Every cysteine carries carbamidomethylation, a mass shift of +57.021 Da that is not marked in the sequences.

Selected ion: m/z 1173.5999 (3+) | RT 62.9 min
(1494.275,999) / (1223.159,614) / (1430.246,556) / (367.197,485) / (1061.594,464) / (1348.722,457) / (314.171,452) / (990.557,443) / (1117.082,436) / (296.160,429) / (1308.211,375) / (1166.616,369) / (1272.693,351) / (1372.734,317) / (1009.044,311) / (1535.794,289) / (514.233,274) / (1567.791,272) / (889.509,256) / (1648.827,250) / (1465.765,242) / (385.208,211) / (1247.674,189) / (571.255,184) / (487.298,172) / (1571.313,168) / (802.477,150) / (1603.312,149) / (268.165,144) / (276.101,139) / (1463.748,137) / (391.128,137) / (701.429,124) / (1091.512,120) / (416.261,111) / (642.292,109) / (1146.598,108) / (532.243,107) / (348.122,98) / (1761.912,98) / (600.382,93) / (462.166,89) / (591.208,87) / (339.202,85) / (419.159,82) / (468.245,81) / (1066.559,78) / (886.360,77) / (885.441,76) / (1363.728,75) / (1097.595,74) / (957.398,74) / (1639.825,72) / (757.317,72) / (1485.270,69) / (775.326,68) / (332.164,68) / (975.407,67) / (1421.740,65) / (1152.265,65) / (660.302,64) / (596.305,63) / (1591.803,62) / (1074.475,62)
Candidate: EALAM(+15.99)GADEAVLVTDRVLGGADTWATSTTIAGALR
Confidence: secure
Lower-ranked matches: none in contention
Formula: C150H248N42O53S; Calculated monoisotopic mass: 3517.7723 Da; Precursor mass error: +1.6 ppm; Intensity explained: 92%; Bonds covered: 27 of 34; Taxon: Roseburia intestinalis; Order not shown by the fragments: E1-L3, R16-V17, G20-A21, G32-R35
Ion assignments:
mz,ion
276.101,internal AM(+15.99)G
296.160,b3-H2O
314.171,b3
332.164,internal LAM(+15.99)
367.197,b4-H2O
385.208,b4
391.128,internal M(+15.99)GAD
416.261,y4
468.245,b5-CH4SO
487.298,y5
514.233,b5-H2O
532.243,b5
571.255,b6-H2O
596.305,b7-CH4SO
600.382,y6
642.292,b7-H2O
660.302,b7
701.429,y7
757.317,b8-H2O
775.326,b8
802.477,y8
886.360,b9-H2O
889.509,y9
957.398,b10-H2O
975.407,b10
990.557,y10
1009.044,y20²⁺
1061.594,y11
1066.559,y21²⁺
1074.475,b11
1117.082,y22²⁺
1152.265,parent-CH4SO³⁺
1166.616,y23²⁺
1223.159,y24²⁺
1247.674,y12
1272.693,y25²⁺
1308.211,y26²⁺
1348.722,y13
1363.728,y27-H2O²⁺
1372.734,y27²⁺
1421.740,y28-NH3²⁺
1430.246,y28²⁺
1463.748,y14
1465.765,y29²⁺
1485.270,y30-H2O²⁺
1494.275,y30²⁺
1535.794,y31-CH4SO²⁺
1567.791,y31²⁺
1571.313,y32-CH4SO²⁺
1591.803,y16
1603.312,y32²⁺
1648.827,y17
1761.912,y18

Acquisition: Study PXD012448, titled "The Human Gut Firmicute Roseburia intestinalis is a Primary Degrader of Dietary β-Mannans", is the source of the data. This one is from Roseburia intestinalis L1-82. Mid-exponential cultures; bead-beating lysis, TCA precipitation, SDS-PAGE cut into five slices, in-gel tryptic digestion, C18 ZipTip desalting; nanoLC-MS/MS on Q Exactive; MaxQuant label-free quantification. Sample details: strain: L1-82; genome: PRJNA30005; medium: YCFA with 0.5% glucose; time: mid-exponential phase. Proteolysis was carried out with trypsin. Precursors were fragmented using HCD; instrument: Q Exactive.